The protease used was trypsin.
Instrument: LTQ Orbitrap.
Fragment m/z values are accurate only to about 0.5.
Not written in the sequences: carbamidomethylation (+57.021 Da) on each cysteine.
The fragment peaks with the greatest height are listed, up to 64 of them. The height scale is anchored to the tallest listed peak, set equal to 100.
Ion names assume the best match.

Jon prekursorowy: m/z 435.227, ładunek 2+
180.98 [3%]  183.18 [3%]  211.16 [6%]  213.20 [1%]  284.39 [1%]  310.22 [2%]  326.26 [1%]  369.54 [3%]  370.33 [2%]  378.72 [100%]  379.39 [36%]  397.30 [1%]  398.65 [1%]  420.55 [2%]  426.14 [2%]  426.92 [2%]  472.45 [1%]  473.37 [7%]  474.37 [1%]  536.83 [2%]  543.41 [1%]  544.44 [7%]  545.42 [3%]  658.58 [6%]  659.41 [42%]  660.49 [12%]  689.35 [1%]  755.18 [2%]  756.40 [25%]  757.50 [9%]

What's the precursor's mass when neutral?
868.439 Da = 2 × (m/z − 1.00728).

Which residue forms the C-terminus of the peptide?
R, that is, arginine.

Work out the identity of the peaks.
* 180.98 = y(1)
* 183.18 = a(2)
* 211.16 = b(2)
* 310.22 = y(2)
* 378.72 = y(6) 2+
* 473.37 = y(3)
* 474.37 = y(3) 13C
* 544.44 = y(4)
* 545.42 = y(4) 13C
* 659.41 = y(5)
* 660.49 = y(5) 13C
* 756.40 = y(6)
* 757.50 = y(6) 13C

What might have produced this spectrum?
  LPDAYER[+6.0201] - 99%

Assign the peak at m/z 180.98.
m/z 180.98 is identified as y(1), representing the last residue (R), charge 1+.

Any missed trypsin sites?
Zero missed sites.